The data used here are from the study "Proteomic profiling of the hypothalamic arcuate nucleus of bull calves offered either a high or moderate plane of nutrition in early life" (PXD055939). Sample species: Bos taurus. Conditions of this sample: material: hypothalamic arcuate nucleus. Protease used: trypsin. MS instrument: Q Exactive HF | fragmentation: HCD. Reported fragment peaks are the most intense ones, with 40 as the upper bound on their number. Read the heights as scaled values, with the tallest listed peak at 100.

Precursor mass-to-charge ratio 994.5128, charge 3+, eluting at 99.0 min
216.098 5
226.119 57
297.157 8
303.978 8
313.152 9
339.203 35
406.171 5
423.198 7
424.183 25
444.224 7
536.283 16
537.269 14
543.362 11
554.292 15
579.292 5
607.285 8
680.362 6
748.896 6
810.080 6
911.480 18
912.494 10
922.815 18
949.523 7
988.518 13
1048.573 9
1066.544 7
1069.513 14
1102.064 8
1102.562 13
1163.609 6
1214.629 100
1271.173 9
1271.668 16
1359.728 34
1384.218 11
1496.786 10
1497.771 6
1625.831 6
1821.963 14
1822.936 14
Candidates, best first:
- QSPQLPQAFYPVEHPVDVSFGDILAAR (near certain, 99%)
PTMs: none
Intensity explained: 87%
Cleavages seen: 14 of 26
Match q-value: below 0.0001
Protein match: Peptidyl-glycine alpha-amidating monooxygenase (PAM, P10731)
Protein positions: 261-287
Taxon: Bos taurus
Residues whose order the peaks leave open: Q1-S2, P6-Q7, F9-Y10, P11-V12, P15-V16, S19-D22, I23-R27
Ions assigned: b2 at 216.098 | PQ internal at 226.119 | PQA internal at 297.157 | b3 at 313.152 | PQL internal at 339.203 | b4-H2O at 423.198 | b4-NH3 at 424.183 | PQAF internal at 444.224 | b5-H2O at 536.283 | b5-NH3 at 537.269 | y5 at 543.362 | b5 at 554.292 | PQAFY internal at 607.285 | y13++ at 680.362 | y14++ at 748.896 | y17++ at 911.480 | y25+++ at 922.815 | y9 at 949.523 | parent-H2O+++ at 988.518 | y10 at 1048.573 | y19++ at 1066.544 | y20++ at 1102.064 | y20++ isotope at 1102.562 | y11 at 1163.609 | y22++ at 1214.629 | y23++ at 1271.173 | y23++ isotope at 1271.668 | y13 at 1359.728 | y14 at 1496.786 | y15 at 1625.831 | y17 at 1821.963